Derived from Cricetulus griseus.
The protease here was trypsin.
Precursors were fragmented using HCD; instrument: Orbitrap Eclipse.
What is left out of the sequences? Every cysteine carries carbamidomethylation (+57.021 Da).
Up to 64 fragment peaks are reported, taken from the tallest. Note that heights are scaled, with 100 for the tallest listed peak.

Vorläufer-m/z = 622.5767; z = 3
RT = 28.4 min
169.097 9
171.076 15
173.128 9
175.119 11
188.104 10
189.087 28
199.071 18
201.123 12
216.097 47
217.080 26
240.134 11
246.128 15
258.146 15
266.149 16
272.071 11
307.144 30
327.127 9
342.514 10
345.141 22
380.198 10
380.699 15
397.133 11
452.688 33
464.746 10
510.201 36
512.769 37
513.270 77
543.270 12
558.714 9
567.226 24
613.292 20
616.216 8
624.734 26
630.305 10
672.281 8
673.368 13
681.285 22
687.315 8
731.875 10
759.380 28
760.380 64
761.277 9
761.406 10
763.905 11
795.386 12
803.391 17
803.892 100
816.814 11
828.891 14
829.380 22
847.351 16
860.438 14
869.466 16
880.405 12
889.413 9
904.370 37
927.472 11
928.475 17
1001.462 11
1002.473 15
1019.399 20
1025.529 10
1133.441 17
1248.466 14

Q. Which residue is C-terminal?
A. K, that is, lysine.

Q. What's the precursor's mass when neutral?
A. 1864.708 Da, from (m/z − 1.00728) × 3.

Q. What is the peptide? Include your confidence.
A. TNECLDNN(+0.98)GGCSHVCK
How sure: near certain, 99%

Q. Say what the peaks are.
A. a2 = 188.104; b2-NH3 = 199.071; b2 = 216.097; y2 = 307.144; b3-H2O = 327.127; b3 = 345.141; y8²⁺ = 452.688; y9²⁺ = 510.201; y4 = 543.270; y10-NH3²⁺ = 558.714; y10²⁺ = 567.226; y11-NH3²⁺ = 616.216; y11²⁺ = 624.734; y5 = 630.305; y12-H2O²⁺ = 672.281; y12²⁺ = 681.285; y14-H2O²⁺ = 816.814; y7 = 847.351; y8 = 904.370; y9 = 1019.399; y10 = 1133.441; y11 = 1248.466

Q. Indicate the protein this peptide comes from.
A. Low-density lipoprotein receptor (LDLR, P35950), residues 316 to 331; it is shared, with other genes numbering 2.

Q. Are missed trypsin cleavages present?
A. It has none.

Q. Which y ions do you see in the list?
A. y2, y4, y5, y7, y8, y9, y10, y11 and y12.